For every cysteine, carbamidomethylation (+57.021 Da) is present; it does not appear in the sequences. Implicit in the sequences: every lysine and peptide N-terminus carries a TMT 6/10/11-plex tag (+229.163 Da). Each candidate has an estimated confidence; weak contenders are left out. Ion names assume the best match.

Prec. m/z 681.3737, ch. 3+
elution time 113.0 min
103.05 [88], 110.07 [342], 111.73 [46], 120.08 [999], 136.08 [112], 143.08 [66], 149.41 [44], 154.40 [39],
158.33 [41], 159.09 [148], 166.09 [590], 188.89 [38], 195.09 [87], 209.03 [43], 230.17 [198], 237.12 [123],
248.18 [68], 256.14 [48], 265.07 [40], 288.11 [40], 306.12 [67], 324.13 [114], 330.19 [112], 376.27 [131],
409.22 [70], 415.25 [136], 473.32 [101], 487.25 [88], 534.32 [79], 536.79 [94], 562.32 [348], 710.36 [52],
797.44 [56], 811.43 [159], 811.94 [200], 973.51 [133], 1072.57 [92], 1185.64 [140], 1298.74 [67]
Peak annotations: imm. H at 110.07, imm. F at 120.08, int(AA) at 143.08, imm. W at 159.09, y1 at 166.09, int(HG) at 195.09, cleaved tag at 230.17, y2 at 237.12, int(HGE-18) at 306.12, int(HGE) at 324.13, b2 at 415.25, a3 at 534.32, b3 at 562.32, b12(2+) at 811.43, b12(2+) M+1 at 811.94, b6 at 973.51, b7 at 1072.57, b8 at 1185.64, b9 at 1298.74
Assignment: GQFPWQVLLHGEIAAF (0.99)
Modifications: only the fixed ones
Formula: C96[13C]4H145N22[15N]O23
Precursor error: +0.2 ppm
Matched intensity: 75%
Cleavages seen: 9 of 15
Termini: one end was not made by the enzyme
Order taken from the database: G1-Q2, P4-Q6, H10-E12, I13-A14

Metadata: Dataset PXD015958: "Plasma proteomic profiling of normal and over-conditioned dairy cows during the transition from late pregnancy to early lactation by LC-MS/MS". Origin (species): Bos taurus. The sample: strain: Holstein; material: blood plasma. The digesting enzyme was trypsin. Which instrument? Q Exactive Plus.